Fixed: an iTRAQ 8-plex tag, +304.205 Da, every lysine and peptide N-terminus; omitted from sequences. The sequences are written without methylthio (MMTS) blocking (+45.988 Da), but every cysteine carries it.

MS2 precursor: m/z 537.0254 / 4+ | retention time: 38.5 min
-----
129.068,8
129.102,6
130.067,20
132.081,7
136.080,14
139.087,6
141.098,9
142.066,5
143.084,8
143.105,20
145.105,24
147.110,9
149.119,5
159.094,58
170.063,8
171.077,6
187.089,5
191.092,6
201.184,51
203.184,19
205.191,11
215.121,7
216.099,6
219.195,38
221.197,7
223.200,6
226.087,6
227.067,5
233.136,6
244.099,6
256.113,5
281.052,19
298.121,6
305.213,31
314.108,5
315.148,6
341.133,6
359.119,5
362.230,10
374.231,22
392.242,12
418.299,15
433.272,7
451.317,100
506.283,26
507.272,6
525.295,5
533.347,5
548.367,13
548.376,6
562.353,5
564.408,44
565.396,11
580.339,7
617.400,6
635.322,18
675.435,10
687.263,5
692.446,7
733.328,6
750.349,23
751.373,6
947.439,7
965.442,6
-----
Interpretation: SNEDQSMGNWQIK
Conf.: 0.99
Monoisotopic mass: 2144.0782 Da; Source protein: Prelamin-A/C (LMNA, P02545); Organism: Homo sapiens; Residues the ladder does not order: Q5-S6, G8-W10
Fragment assignments: imm. W at 159.094 | whole tag at 305.213 | internal-NED at 359.119 | b1 at 392.242 | y1 at 451.317 | b2 at 506.283 | y6(2+) at 525.295 | y2 at 564.408 | b3 at 635.322 | y3-NH3 at 675.435 | y3 at 692.446 | b4-NH3 at 733.328 | b4 at 750.349 | b6-H2O at 947.439 | b6 at 965.442

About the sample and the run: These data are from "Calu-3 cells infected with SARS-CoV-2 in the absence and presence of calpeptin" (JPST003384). Source organism: Homo sapiens. Sample details: strain: Calu-3; material: cells. Proteolysis: trypsin. Instrument of acquisition: TripleTOF 5600.